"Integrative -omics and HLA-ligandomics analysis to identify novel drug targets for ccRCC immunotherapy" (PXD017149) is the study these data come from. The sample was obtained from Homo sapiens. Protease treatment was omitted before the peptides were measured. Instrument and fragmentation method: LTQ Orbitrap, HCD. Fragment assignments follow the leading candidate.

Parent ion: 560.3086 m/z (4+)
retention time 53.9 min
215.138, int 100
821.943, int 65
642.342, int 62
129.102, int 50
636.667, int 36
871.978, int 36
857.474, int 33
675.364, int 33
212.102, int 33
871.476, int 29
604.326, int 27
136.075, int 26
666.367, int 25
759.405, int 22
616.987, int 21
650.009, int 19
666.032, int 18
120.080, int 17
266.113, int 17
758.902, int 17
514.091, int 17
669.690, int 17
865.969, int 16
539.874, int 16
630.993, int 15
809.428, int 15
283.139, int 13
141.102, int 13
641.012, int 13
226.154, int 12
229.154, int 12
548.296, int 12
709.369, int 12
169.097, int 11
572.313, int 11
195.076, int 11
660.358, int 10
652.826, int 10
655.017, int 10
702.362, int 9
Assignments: 215.138 (y2); 758.902 (y12^2); 809.428 (y13^2); 865.969 (y14^2); 212.102 (b2); 283.139 (b3); 642.342 (b16^3); 675.364 (b17^3); 195.076 (b2-NH3); 266.113 (b3-NH3); 136.075 (immonium Y); 759.405 (y12^2 13C)
Putative IDs:
* NPAPKITWYRNGQRLEVPV - good, 90%
Molecular formula: C102H160N30O27
Error: -0.7 ppm
Explained intensity: 39%
Cleavages seen: 7 of 18
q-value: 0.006
Neutral mass: 2237.205 Da
Residues the ladder does not order: N1-P2, P4-K5, W8-E16, P18-V19